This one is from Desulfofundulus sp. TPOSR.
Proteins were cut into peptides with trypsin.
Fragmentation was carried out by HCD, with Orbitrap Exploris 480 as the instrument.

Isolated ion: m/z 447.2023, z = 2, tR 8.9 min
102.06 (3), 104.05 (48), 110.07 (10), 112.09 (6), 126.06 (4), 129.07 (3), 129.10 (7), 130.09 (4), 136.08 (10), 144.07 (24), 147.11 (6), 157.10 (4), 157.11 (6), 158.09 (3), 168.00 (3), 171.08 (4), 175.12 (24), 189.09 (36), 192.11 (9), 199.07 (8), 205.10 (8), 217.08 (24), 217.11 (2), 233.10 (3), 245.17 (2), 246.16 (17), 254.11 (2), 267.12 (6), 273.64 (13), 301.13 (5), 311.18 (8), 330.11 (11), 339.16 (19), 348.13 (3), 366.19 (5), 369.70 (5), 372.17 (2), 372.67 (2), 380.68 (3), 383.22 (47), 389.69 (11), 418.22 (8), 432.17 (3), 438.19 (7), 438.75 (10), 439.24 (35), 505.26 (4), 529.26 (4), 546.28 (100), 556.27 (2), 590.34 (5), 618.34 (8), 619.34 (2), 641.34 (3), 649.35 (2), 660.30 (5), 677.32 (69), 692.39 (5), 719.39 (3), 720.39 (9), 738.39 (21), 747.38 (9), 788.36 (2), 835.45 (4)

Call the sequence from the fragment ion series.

The 2+ precursor ion, m/z 447.2023, has neutral mass 892.390 Da.

The y-ion series, read from the C-terminus, with a start of 19.018 (water plus a proton):
y1 175.12: +156.10 = R
y2 246.16: +71.04 = A
y3 383.22: +137.06 = H
y4 546.28: +163.06 = Y
y5 677.32: +131.04 = M
Beyond the last y ion, up to the whole peptide (MH+): 216.08 = possibly C + L/I, or D + T, or E + S (order not shown)

With a proton (1.007) as the starting point, the b ladder from the N-terminus reads:
b2 217.08: +216.07 = possibly D + T, or E + S (order not shown)
b3 348.13: +131.05 = M

The steps fix (216.07 Da)MYHAR, where a mass stands for residues that they leave open.

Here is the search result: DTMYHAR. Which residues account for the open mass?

216.07: DT, 216.075 by calculation
Total: 892.386 Da calculated, 892.390 Da from the precursor.

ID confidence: 0.99
Identified fragments: immonium M 104.05; immonium H 110.07; immonium R-NH3 112.09; immonium Y 136.08; y1-NH3 158.09; y1 175.12; a2 189.09; b2-H2O 199.07; internal-TM-CO 205.10; b2 217.08; internal-TM 233.10; y2 246.16; y4^2 273.64; internal-YH 301.13; b3-H2O 330.11; y5^2 339.16; b3 348.13; y3-NH3 366.19; internal-YHA 372.17; y6-H2O^2 380.68; y3 383.22; y6^2 389.69; internal-MYH 432.17; parent-H2O^2 438.19; y4-NH3 529.26; y4 546.28; y5-NH3 660.30; y5 677.32